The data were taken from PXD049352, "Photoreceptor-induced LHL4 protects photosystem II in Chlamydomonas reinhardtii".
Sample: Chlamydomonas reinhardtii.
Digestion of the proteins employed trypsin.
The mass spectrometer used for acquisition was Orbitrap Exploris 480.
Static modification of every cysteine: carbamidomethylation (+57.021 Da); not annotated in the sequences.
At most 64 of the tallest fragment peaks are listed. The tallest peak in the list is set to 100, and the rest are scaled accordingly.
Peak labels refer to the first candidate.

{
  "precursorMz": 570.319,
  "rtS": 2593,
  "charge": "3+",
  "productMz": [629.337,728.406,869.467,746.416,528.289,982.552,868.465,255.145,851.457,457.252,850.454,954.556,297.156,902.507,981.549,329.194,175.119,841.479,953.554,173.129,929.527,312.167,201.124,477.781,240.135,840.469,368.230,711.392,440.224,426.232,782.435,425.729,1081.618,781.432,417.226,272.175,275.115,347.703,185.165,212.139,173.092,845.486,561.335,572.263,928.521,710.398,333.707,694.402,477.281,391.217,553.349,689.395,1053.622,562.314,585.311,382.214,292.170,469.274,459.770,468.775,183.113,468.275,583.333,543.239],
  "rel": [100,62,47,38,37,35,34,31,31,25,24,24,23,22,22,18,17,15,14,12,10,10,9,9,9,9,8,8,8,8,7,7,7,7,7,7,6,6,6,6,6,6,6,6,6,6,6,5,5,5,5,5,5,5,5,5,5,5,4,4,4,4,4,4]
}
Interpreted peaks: internal TA at 173.092 | internal SI-CO at 173.129 | y1 at 175.119 | internal SI-H2O at 183.113 | internal SI at 201.124 | y2-NH3 at 255.145 | y2 at 272.175 | y3-NH3 at 312.167 | y3 at 329.194 | b6^2+ at 347.703 | b7-H2O^2+ at 382.214 | b7^2+ at 391.217 | b8-H2O^2+ at 425.729 | b8-H2O^2+ isotope at 426.232 | y4-NH3 at 440.224 | y4 at 457.252 | y5 at 528.289 | y6 at 629.337 | b6 at 694.402 | y7-H2O at 710.398 | y7 at 728.406 | b7 at 781.432 | a8 at 840.469 | b8-H2O at 850.454 | b8 at 868.465 | y9 at 928.521 | a9 at 953.554 | b9 at 981.549
Rank 1: AE(-h2o)LRNKSSIVTAQGPR
Conf.: 0.60
Next best: n/a